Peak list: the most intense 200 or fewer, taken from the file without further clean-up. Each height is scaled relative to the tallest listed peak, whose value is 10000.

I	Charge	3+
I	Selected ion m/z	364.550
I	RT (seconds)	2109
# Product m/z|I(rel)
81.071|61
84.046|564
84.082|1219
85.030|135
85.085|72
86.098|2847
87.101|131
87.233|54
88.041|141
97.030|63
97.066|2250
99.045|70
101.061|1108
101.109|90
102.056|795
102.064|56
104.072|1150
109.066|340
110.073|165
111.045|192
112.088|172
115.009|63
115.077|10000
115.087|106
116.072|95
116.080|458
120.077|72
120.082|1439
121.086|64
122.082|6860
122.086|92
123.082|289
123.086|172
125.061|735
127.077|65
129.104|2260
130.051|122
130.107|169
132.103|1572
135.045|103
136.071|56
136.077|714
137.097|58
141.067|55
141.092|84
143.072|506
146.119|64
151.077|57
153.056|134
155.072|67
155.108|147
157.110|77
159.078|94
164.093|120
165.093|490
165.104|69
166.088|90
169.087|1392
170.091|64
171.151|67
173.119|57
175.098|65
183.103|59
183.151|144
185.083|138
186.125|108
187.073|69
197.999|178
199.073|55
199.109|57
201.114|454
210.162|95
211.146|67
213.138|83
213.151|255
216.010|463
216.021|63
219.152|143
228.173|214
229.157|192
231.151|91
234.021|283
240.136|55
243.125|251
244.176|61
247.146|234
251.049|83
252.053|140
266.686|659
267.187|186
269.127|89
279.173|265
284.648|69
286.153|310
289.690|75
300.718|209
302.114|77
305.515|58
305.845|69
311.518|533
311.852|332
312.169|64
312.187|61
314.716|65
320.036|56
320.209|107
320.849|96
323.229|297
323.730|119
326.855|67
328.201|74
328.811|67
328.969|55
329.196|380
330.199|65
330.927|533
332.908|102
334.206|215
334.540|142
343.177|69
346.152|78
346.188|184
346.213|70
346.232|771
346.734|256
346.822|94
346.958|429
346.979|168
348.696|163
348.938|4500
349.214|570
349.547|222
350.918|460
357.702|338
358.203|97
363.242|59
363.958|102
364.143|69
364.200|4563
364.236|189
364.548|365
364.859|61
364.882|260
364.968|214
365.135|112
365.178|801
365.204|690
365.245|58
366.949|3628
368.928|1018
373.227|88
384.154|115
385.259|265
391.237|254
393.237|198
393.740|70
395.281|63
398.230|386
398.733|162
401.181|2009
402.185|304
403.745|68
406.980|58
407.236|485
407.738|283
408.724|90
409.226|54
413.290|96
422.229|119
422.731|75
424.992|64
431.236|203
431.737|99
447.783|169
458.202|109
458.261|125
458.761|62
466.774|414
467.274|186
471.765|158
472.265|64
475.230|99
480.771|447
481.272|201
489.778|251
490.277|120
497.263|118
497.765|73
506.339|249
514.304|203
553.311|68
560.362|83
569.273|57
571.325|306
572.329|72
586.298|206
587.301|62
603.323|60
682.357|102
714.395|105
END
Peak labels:
- 132.103: y1
- 279.173: y2
- 506.339: y4
- 346.232: y6²⁺
- 403.745: y7²⁺
- 286.153: b2
- 401.181: b3
- 458.202: b4
- 586.298: b5
- 714.395: b6
- 357.702: b6²⁺
- 407.236: b7²⁺
- 480.771: b8²⁺
- 269.127: b2-NH3
- 384.154: b3-NH3
- 569.273: b5-NH3
- 284.648: b5-H2O²⁺
- 348.696: b6-H2O²⁺
- 398.230: b7-H2O²⁺
- 471.765: b8-H2O²⁺
- 364.548: p³⁺
- 84.046: imm E-H2O
- 84.082: imm K-NH3
- 86.098: imm L/I
- 88.041: imm D
- 101.109: imm K
- 102.056: imm E
- 112.088: imm R-NH3
- 120.082: imm F
- 85.085: imm K-NH3 M+1
- 87.101: imm L/I M+1
- 121.086: imm F M+1
- 346.734: y6²⁺ M+1
- 358.203: b6²⁺ M+1
- 364.882: p³⁺ M+1
- 398.733: b7-H2O²⁺ M+1
- 402.185: b3 M+1
- 407.738: b7²⁺ M+1
- 472.265: b8-H2O²⁺ M+1
- 481.272: b8²⁺ M+1
- 587.301: b5 M+1
Matches:
1) REDGKKVFL (99%)
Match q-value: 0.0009; Species: Homo sapiens; Stretches of unproven order: R1-E2

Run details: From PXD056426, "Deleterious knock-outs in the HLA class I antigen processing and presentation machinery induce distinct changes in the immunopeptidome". Sample origin: Homo sapiens. Experimental condition: strain: HAP1; material: cultured cells; extract: HLA class I immunopeptides (W6/32 immunoprecipitation). Prep note: protease digestion skipped. Precursors were fragmented using HCD; instrument: Q Exactive HF.